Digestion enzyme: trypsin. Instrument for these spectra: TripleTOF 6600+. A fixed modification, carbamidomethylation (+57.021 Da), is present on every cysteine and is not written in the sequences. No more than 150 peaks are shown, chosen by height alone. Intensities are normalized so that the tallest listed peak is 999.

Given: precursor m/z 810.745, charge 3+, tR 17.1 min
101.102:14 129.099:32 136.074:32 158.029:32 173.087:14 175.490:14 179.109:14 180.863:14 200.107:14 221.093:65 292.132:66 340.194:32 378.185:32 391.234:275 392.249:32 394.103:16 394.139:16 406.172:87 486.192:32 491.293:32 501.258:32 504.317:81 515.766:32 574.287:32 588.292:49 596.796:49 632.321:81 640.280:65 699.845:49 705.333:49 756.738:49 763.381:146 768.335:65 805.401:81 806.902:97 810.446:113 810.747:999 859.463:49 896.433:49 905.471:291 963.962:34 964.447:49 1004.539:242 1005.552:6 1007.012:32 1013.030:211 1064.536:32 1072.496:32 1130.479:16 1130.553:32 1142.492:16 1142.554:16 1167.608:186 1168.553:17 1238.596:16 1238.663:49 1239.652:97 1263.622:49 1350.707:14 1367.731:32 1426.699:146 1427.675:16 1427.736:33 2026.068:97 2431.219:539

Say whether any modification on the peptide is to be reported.
No.

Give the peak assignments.
- p+++, 810.75
- y8+, 905.47
- y3+, 391.23
- y9+, 1004.54
- y18++, 1013.03
- y10+, 1167.61
- b14++, 763.38
- b13+, 1426.70
- b15++, 806.90
- b4+, 406.17
- y4+, 504.32
- b12++, 632.32
- b3+, 292.13
- b2+, 221.09
- b6+, 640.28
- b7+, 768.34
- b11-NH3++, 588.29
- b11++, 596.80
- b13-NH3++, 705.33
- b8+, 896.43
- y11+, 1238.66
- b12+, 1263.62
- b18++, 963.96
- immonium Y, 136.07
- b5-NH3+, 486.19
- b10+, 1064.54
- b21++, 1142.55

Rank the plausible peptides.
YGANPHQKPAQAYVSQGELPFK, probability 0.99

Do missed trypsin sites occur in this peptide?
No.

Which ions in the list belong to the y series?
y3, y4, y8, y9, y10, y11 and y18.

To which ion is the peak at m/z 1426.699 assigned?
For m/z 1426.699, the assignment is b13+: the first 13 residues (YGANPHQKPAQAY), charge 1+.